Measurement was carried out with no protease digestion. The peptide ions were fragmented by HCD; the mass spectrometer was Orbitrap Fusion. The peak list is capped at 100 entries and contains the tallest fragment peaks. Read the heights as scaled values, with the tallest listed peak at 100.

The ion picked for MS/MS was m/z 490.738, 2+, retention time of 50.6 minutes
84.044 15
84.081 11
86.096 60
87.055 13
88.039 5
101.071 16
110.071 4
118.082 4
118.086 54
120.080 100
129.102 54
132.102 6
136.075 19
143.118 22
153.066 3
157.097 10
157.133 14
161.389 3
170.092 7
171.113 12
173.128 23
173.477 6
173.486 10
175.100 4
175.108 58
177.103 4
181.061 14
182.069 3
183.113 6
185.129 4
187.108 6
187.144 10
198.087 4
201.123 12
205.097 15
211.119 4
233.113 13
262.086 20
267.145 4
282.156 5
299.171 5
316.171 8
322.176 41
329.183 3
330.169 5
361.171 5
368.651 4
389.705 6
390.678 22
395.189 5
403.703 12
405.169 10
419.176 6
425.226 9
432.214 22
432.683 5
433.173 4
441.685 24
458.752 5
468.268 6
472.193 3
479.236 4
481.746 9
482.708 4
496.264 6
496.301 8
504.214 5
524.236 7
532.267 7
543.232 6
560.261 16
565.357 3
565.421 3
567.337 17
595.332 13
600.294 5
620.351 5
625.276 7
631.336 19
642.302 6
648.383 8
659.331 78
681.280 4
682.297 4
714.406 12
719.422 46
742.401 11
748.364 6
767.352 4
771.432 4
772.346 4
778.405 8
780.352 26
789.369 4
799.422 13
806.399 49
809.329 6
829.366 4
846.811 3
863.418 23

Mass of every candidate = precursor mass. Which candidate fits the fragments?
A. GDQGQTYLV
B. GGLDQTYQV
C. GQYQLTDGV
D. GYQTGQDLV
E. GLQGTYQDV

Answer: E
How many b and y ions does each candidate match? 1 for A, 1 for B, 2 for C, 1 for D and 9 for E.

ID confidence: 99%
Matched peaks: [(84.044, "imm(Q-NH3)"), (86.096, "imm(L/I)"), (88.039, "imm(D)"), (101.071, "imm(Q)"), (118.086, "y1"), (136.075, "imm(Y)"), (143.118, "a2"), (171.113, "b2"), (233.113, "y2"), (299.171, "b3"), (361.171, "y3"), (524.236, "y4"), (625.276, "y5"), (682.297, "y6"), (748.364, "b7")]
Apparently also in the isolation window: NM(+15.99)ARAVFGV [z=2] - y2 175.108, b2 262.086, y3 322.176, b5 560.261, y6 648.383, b6 659.331, y7 719.422, b7 806.399, b8 863.418